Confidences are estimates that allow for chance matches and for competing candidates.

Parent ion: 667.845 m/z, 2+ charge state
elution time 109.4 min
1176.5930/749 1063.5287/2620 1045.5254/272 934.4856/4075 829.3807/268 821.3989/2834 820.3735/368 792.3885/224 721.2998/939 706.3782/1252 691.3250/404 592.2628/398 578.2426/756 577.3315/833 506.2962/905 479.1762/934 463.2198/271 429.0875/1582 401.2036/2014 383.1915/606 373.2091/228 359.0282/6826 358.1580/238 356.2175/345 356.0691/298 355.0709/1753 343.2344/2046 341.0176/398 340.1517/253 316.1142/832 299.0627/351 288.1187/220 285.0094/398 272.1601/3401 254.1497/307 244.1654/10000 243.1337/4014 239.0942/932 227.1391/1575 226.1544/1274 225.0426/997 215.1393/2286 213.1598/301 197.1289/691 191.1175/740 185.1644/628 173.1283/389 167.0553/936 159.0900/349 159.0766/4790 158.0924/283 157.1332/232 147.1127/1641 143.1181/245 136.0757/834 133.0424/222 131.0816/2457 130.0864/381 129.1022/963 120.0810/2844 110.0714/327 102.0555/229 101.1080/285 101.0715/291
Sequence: SALELDEAYVPK
Certainty: very high
Bond coverage: 10 of 11 | Cleavage: one end was not made by the enzyme | Stretches of unproven order: S1-A2
Fragment matches:
y1 +K	147.11
y2 +P	244.17
y3 +V	343.23
y4 +Y	506.30
y5 +A	577.33
y6 +E	706.38
y7 +D	821.40
y8 +L	934.49
y9 +E	1063.53
y10 +L	1176.59
b2 +SA	159.08
b3 +L	272.16
b4 +E	401.20
b8	829.38
y1-H2O	129.10
y1-NH3	130.09
y2-H2O	226.15
y2-NH3	227.14
y9-H2O	1045.53
b3-H2O	254.15
b4-H2O	383.19
a2	131.08
a4	373.21
int VP	197.13
int LE-CO	215.14
int LE	243.13
int DEA	316.11
int ELD-H2O	340.15
int LEL	356.22
int ELD	358.16
int EAYV	463.22
int DEAY	479.18
immonium K	101.11
immonium E	102.06
immonium Y	136.08

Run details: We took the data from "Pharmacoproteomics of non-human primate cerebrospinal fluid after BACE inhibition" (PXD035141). The sample was taken from Macaca mulatta. Sample conditions: material: cerebrospinal fluid. The digestion used trypsin. Spectra were recorded on Q Exactive using HCD fragmentation.